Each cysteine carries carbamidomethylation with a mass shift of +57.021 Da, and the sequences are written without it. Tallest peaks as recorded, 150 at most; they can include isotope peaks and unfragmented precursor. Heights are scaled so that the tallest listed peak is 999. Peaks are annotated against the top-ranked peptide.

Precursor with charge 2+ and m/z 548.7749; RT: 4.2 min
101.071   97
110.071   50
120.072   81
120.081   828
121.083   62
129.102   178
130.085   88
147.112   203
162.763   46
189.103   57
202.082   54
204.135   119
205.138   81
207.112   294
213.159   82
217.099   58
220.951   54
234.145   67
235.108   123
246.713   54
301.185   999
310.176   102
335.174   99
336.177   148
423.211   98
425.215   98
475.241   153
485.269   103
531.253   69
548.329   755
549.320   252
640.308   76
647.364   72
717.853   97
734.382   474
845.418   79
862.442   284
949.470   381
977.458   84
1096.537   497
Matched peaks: 147.11 [y1] | 310.18 [y2] | 734.38 [y6] | 862.44 [y7] | 949.47 [y8] | 475.24 [y8²⁺] | 235.11 [b2] | 129.10 [y1-H2O] | 130.09 [y1-NH3] | 845.42 [y7-NH3] | 423.21 [y7-NH3²⁺] | 217.10 [b2-H2O] | 207.11 [a2] | 335.17 [a3] | 1096.54 [parent] | 425.22 [internal SSHL] | 101.07 [immonium Q] | 110.07 [immonium H] | 120.08 [immonium F] | 121.08 [immonium F isotope]
Proposed peptide: FSQSSHLYK
Confidence: 99%
Formula: C50H73N13O15; Explained intensity: 56%; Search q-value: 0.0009; Measured neutral mass: 1095.535 Da

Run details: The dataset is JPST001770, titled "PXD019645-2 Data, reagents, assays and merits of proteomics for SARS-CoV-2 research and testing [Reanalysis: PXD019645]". Protease used: trypsin. The spectra were recorded on Orbitrap Fusion Lumos.